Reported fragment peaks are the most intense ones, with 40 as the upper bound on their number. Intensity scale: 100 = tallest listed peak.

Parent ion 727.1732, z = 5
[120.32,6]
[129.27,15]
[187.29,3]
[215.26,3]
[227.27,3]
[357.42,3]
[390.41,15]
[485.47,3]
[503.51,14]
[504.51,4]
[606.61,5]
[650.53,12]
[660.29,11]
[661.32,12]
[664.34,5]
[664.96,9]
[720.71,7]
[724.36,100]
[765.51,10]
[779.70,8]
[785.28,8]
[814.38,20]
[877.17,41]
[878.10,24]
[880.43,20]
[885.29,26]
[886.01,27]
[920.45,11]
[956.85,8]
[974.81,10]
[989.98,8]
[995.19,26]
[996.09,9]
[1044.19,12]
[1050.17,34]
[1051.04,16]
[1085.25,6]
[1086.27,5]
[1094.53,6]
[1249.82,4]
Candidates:
#1 KDIKPEYQYMPRPGLRPAPNSVDVDDFINTR (90%)
Formula: C161H251N45O49S; Calculated monoisotopic mass: 3630.8253 Da; Precursor mass error: +1.2 ppm; Share of listed intensity explained: 38%; Species: Mus musculus; Measured neutral mass: 3630.830 Da; Order taken from the database: K1-I3, P5-Y7, Q8-M10, P11-V22, N29-R31
Assigned peaks:
1050.17	y27^3+
885.29	b23^3+
995.19	b26^3+
880.43	y7
390.41	y3
503.51	y4
1044.19	b27^3+ or y27-H2O^3+
650.53	y5
920.45	y24^3+
974.81	y25^3+ or a8
765.51	y6
779.70	y21^3+
120.32	F immonium
1094.53	y9
504.51	y4 13C
357.42	b3
227.27	b2-NH3

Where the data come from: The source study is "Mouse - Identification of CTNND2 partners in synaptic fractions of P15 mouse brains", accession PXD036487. The origin of the sample is Mus musculus. The sample: strain: Swiss; material: brain synaptic membrane fraction; time: postnatal day 15. The proteins had been digested by trypsin. How were the spectra acquired? On Orbitrap Fusion, using HCD. The fragment scans are low resolution (about ±0.5 m/z).